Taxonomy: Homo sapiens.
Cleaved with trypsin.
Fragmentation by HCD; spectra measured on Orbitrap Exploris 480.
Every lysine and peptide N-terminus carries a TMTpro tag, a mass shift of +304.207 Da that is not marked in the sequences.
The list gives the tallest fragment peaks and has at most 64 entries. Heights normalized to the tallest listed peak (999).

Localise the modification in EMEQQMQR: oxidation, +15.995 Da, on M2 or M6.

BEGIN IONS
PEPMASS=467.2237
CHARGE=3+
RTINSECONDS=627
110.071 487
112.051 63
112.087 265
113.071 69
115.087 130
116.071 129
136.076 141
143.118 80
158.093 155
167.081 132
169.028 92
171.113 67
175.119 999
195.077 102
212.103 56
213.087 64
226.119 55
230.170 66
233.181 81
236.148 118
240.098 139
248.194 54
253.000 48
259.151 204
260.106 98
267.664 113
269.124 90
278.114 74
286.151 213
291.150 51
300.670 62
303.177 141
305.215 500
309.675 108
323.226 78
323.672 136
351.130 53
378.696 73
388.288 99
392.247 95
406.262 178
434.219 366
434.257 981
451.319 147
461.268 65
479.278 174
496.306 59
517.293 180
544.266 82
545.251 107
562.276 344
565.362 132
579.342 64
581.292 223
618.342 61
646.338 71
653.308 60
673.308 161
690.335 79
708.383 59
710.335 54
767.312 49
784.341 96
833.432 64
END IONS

Ion evidence (y3+ at 434.219, y4+ at 562.276 and b2+ at 581.292) fits M2, not M6. The modification is located at M2, i.e. EM[Oxidation]EQQMQR.

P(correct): 0.99
Annotated peaks: y1+ 175.119 | y2+ 303.177 | y3+ 434.219 | y4+ 562.276 | y5+ 690.335 | b1+ 434.257 | b2+ 581.292 | b3+ 710.335 | y1-NH3+ 158.093 | y2-NH3+ 286.151 | y4-H2O+ 544.266 | y4-NH3+ 545.251 | y5-NH3+ 673.308 | b2-CH4SO+ 517.293 | b3-CH4SO+ 646.338 | a1+ 406.262 | internal-QM 260.106 | imm. R-NH3 112.087 | cleaved tag 305.215